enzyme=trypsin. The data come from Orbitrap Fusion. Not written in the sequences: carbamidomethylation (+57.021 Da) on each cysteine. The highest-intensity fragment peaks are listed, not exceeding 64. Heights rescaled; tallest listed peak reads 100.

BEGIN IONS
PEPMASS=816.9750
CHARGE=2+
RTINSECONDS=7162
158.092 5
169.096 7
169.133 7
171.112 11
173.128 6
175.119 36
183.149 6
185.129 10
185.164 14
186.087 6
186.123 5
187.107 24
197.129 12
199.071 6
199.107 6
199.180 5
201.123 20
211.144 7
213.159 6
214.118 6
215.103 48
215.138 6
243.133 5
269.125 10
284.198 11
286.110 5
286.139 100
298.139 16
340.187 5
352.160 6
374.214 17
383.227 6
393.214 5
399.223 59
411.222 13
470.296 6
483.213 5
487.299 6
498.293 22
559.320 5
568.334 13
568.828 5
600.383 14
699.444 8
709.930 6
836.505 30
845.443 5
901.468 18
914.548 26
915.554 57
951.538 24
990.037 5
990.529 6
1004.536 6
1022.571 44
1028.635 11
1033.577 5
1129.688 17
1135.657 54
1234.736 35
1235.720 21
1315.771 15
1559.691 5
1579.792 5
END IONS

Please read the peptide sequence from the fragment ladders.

The neutral mass calculated from the precursor m/z 816.9750 and charge 2+ is 1631.935 Da.

The y-ion series, read from the C-terminus, with a start of 19.018 (water plus a proton):
y1 175.119: +156.101 = R
y3 374.214: +199.095 = a gap consistent with A + Q
y4 487.299: +113.085 = L/I
y5 600.383: +113.084 = L/I
y6 699.444: +99.061 = V
y7 836.505: +137.061 = H
y8 951.538: +115.033 = D
y9 1022.571: +71.033 = A
y10 1135.657: +113.086 = L/I
y11 1234.736: +99.079 = V
Remainder from the last y ion to MH+: 398.21 = a gap, left open

In the b series, reading runs from the N-terminus and begins at a proton (1.007):
b2 215.103: +214.096 = a gap consistent with D + V
b3 286.139: +71.036 = A
b4 399.223: +113.084 = L/I
b5 498.293: +99.070 = V
b ion 1033.577: +535.284 = a gap, left open

Sequence with mass gaps: [214.096]ALVLADHVLL[199.095]R. Mass does not tell L from I, so L stands for either.

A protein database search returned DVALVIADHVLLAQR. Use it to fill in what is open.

- DV: calculated 214.095, observed 214.096
- AQ: calculated 199.096, observed 199.095
Peptide mass: 1631.936 Da (calculated).

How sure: 0.99
Fragment assignments: 286.139 b3, 399.223 b4, 1135.657 y10, 215.103 b2, 1022.571 y9, 175.119 y1, 1234.736 y11, 836.505 y7, 951.538 y8, 187.107 a2, 498.293 b5, 374.214 y3, 600.383 y5, 185.164 internal LV-CO, 568.334 y10++, 171.112 internal VA, 284.198 internal VAL, 185.129 internal AL, 699.444 y6, 213.159 internal LV, 709.930 y13++, 487.299 y4, 352.160 internal DHV, 470.296 a5, 1033.577 b10, 158.092 y1-NH3, 559.320 y10-H2O++